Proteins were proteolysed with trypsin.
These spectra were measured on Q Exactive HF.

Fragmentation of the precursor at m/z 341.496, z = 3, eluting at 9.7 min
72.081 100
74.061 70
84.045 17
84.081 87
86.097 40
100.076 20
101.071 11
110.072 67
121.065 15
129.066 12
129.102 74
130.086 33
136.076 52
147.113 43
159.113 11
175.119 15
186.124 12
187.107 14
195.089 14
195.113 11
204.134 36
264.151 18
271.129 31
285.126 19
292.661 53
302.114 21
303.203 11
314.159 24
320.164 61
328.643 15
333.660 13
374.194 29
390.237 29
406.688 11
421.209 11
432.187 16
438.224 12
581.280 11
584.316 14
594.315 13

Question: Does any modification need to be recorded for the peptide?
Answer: Yes, it is modified: oxidation on M1.

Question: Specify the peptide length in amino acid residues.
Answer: Its length is 10 residues.

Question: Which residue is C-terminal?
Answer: K = lysine.

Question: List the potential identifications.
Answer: M(ox)GAYGHSVGK
Conf.: 99%

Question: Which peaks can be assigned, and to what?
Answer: 72.081 V immonium, 84.081 K-NH3 immonium, 129.102 y1-H2O, 74.061 y1++, 110.072 H immonium, 320.164 p-CH4SO+++, 292.661 y6++, 136.076 Y immonium, 147.113 y1, 204.134 y2, 130.086 y1-NH3, 374.194 y7++, 390.237 y4, 264.151 y5++, 432.187 b5-CH4SO, 195.089 internal-GH, 187.107 y2-NH3, 584.316 y6, 129.066 internal-GA, 186.124 y2-H2O, 438.224 y9++, 101.071 internal-GA-CO, 303.203 y3

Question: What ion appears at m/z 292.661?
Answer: It is y6++ at m/z 292.661: the last 6 residues (GHSVGK), charge 2+.

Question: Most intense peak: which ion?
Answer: You are looking at V immonium at m/z 72.081, which corresponds to the immonium ion of valine.

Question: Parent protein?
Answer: Kynureninase (KYNU, A0A3Q1MGN6), residues 129 to 138.

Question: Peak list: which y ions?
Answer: y1, y2, y3, y4, y5, y6, y7 and y9.